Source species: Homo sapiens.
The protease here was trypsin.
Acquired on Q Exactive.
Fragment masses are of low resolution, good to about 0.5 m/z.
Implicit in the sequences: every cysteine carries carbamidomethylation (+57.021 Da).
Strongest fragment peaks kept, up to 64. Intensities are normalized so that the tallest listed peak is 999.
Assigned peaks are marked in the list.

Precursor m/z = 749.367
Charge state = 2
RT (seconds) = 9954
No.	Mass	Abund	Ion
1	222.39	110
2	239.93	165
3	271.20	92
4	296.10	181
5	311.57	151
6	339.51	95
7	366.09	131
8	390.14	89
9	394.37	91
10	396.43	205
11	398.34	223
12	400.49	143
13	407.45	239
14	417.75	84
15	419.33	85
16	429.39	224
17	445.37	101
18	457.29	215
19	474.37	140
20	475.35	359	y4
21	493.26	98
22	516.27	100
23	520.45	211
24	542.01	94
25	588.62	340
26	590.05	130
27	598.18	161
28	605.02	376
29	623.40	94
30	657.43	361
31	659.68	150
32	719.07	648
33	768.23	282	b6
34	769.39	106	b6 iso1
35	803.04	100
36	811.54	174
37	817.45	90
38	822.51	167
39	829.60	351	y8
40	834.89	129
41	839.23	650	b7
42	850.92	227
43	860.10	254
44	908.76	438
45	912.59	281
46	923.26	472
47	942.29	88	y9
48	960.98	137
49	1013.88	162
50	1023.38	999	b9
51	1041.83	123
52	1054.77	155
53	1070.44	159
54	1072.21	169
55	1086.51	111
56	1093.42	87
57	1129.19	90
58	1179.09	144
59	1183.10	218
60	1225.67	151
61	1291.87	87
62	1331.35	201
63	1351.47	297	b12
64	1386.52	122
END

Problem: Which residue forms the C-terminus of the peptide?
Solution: Lysine, symbol K.

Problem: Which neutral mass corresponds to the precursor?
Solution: Neutral mass: 1496.719 Da; formula: (m/z − 1.00728) × 2.

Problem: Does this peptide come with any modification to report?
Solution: Affirmative: carbamylation on the N-terminus and oxidation on M4.

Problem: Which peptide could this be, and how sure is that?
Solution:
- [Carbamyl]-YSDM[Oxidation]IVAAIQAEK: 0.90

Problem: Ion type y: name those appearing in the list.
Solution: y4, y8 and y9.

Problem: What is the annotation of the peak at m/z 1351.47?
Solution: The identity of the m/z 1351.47 peak is b12: the first 12 residues (YSDMIVAAIQAE), charge 1+.

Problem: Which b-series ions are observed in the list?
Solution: b6, b7, b9 and b12.